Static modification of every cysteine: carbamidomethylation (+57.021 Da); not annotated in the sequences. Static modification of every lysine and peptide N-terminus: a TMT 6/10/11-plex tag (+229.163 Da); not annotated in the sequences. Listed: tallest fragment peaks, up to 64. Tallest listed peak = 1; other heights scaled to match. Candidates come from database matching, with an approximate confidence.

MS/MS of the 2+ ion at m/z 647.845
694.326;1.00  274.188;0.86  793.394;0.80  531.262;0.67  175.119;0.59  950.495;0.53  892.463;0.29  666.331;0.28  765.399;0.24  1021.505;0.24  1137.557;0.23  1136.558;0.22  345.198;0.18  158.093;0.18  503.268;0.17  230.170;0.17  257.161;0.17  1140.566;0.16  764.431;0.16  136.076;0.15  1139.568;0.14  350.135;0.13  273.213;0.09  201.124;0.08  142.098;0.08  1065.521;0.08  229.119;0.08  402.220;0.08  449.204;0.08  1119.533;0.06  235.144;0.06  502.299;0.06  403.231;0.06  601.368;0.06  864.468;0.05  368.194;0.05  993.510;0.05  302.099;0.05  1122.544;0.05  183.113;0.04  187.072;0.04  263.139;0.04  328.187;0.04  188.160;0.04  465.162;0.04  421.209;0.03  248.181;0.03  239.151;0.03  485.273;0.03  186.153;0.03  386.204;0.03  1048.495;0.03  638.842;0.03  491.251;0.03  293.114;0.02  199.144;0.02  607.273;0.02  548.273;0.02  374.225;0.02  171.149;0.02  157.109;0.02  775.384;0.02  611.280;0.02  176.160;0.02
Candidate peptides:
  DGEYVVEVR, 0.99
Elemental formula: C54[13C]4H92N13[15N]O19
Calculated monoisotopic mass: 1293.6768 Da
Intensity explained: 83%
From protein: Contactin-1 (Cntn1, Q63198)
Location: 971-979
Taxon: Rattus norvegicus
Assignments:
immonium Y	136.076
y1-H2O	157.109
y1-NH3	158.093
internal VV-CO	171.149
y1	175.119
internal GE	187.072
internal VV	199.144
internal VE-CO	201.124
internal VE	229.119
tag ion	230.170
internal YV-CO	235.144
y2-NH3	257.161
internal YV	263.139
y2	274.188
internal EY	293.114
internal VVE	328.187
b1	345.198
internal GEY	350.135
a2	374.225
y3-NH3	386.204
b2	402.220
y3	403.231
internal GEYV	449.204
y4-NH3	485.273
internal EYVV	491.251
y4	502.299
a3	503.268
b3	531.262
y5	601.368
p-H2O²⁺	638.842
a4	666.331
b4	694.326
y6	764.431
a5	765.399
b5-H2O	775.384
b5	793.394
a6	864.468
b6	892.463
y8	950.495
a7	993.510
b7	1021.505

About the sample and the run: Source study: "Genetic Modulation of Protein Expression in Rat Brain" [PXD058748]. The sample was prepared from Rattus norvegicus. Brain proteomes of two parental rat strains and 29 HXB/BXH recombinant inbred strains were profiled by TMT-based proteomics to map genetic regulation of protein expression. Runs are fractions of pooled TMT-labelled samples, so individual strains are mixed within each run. Recorded for this sample: material: whole brain. Enzyme: trypsin. How were the spectra acquired? On Orbitrap Fusion, using HCD.